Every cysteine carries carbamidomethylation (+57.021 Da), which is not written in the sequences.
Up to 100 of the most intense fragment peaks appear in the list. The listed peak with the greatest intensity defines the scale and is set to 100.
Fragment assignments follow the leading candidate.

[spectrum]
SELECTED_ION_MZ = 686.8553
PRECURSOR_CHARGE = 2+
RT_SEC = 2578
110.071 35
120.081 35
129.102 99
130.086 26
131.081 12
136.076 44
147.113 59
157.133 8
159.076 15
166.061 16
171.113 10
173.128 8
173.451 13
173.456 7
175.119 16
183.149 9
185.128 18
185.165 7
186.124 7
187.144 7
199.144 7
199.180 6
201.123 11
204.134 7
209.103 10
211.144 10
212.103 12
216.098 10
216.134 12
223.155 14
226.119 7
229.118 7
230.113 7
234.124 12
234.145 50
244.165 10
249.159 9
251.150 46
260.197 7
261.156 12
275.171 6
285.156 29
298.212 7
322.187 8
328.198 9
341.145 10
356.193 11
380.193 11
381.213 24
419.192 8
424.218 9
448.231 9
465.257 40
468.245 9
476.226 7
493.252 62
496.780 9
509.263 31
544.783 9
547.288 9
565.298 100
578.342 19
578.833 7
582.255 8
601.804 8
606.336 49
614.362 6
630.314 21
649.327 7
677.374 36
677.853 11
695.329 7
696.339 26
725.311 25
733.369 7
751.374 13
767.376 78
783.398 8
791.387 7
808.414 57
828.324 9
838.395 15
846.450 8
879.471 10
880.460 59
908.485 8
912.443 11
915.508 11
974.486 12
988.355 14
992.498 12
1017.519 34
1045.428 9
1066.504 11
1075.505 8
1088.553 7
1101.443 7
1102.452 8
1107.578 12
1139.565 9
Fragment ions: 565.298 [y5] | 129.102 [y1-H2O] | 767.376 [y7] | 493.252 [b5] | 147.113 [y1] | 880.460 [y8] | 808.414 [b8] | 234.145 [y2] | 606.336 [b6] | 251.150 [int HI] | 465.257 [a5] | 677.374 [b7] | 120.081 [Imm-F] | 110.071 [Imm-H] | 1017.519 [y9] | 509.263 [y9++] | 285.156 [b3] | 130.086 [y1-NH3] | 696.339 [y6] | 381.213 [y3] | 630.314 [y12++] | 578.342 [a6] | 185.128 [int IA] | 223.155 [int HI-CO] | 216.134 [y2-H2O] | 992.498 [b10] | 974.486 [b10-H2O] | 356.193 [b4] | 677.853 [prec-H2O++] | 171.113 [b2] | 209.103 [int AH] | 547.288 [y5-H2O] | 328.198 [a4] | 544.783 [y10++] | 468.245 [y4] | 1139.565 [b11] | 601.804 [y11++] | 157.133 [int IA-CO] | 322.187 [int AHI] | 419.192 [int PSFS] | 1088.553 [y10] | 791.387 [b8-NH3] | 476.226 [b5-NH3]
Candidate: LGNAHIAMPSFSK
Reliability: high, 99%
Next best: n/a
Mods: none
Formula: C61H97N17O17S
Calculated mass: 1371.6969 Da
Mass error: -0.6 ppm
Explained intensity: 68%
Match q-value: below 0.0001
Observed mass: 1371.696 Da
Probable co-eluting peptide: ASENGKYPILCDMSSCTK (3+), giving 159.076 [b2] | 582.255 [y5] | 828.324 [y7] | 988.355 [y8] | 1101.443 [y9]

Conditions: The study covers Sulfurospirillum multivorans and Sulfurospirillum cavolei NBRC 109482. Conditions of this sample: material: cells; extract: crude extract, short SDS gel cleanup. The enzyme used for digestion was trypsin. Fragment spectra were generated by HCD and measured on Orbitrap Fusion.